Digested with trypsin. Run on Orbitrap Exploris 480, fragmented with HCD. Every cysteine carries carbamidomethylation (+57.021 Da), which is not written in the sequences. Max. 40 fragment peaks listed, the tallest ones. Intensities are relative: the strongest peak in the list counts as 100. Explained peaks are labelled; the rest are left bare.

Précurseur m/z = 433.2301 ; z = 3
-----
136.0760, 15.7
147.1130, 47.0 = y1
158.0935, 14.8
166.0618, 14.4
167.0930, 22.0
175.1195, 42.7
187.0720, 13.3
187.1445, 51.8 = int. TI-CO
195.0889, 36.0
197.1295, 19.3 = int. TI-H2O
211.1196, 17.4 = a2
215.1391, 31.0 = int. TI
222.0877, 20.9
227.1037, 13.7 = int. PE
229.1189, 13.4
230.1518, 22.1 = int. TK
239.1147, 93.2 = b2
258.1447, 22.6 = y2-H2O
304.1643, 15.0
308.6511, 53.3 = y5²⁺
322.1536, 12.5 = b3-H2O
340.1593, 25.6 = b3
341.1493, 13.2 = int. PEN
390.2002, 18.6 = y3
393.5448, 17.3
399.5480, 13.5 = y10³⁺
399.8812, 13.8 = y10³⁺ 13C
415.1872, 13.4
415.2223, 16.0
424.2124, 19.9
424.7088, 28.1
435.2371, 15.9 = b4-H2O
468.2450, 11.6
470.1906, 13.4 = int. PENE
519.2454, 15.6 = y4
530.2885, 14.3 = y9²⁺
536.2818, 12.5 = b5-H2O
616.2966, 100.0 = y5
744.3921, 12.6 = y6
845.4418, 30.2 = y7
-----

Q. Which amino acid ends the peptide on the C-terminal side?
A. K, that is, lysine.

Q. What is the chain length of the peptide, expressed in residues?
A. The peptide has 11 residues.

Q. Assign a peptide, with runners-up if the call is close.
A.
1) THTITKPENEK (confidence 99%)